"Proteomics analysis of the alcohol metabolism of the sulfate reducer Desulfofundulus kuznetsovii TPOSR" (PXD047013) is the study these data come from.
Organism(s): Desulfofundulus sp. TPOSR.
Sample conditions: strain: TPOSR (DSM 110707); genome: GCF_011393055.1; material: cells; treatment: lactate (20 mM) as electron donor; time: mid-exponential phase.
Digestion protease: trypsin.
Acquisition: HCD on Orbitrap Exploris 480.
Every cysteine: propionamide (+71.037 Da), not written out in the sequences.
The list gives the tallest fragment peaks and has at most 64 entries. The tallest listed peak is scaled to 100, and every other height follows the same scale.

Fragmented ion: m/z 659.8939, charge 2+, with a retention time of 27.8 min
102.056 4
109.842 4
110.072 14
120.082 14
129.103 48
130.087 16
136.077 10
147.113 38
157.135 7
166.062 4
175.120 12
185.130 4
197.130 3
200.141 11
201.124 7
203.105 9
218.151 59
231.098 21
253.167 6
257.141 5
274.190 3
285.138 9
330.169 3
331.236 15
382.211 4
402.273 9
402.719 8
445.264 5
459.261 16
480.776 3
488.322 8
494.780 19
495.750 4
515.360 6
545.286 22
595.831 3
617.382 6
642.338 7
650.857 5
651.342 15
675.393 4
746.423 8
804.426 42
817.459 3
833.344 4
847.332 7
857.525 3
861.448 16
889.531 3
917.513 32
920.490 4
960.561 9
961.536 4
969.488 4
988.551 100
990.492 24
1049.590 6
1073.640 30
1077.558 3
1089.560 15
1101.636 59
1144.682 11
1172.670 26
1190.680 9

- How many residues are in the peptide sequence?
  11 residues.

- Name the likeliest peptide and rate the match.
  - IREIYELAIAK (almost certain)

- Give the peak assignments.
  imm. E at 102.056 | y_1-H2O+ at 129.103 | y_1-NH3+ at 130.087 | imm. Y at 136.077 | y_1+ at 147.113 | internal-LA-CO at 157.135 | internal-LA at 185.130 | y_2-H2O+ at 200.141 | y_2-NH3+ at 201.124 | y_2+ at 218.151 | b_2-NH3+ at 253.167 | y_3+ at 331.236 | b_3-NH3+ at 382.211 | y_4+ at 402.273 | b_6++ at 402.719 | b_7++ at 459.261 | b_8++ at 494.780 | y_5+ at 515.360 | b_6+ at 804.426 | b_7+ at 917.513 | a_8+ at 960.561 | b_8+ at 988.551 | y_9+ at 1049.590 | a_9+ at 1073.640 | b_9+ at 1101.636 | a_10+ at 1144.682 | b_10+ at 1172.670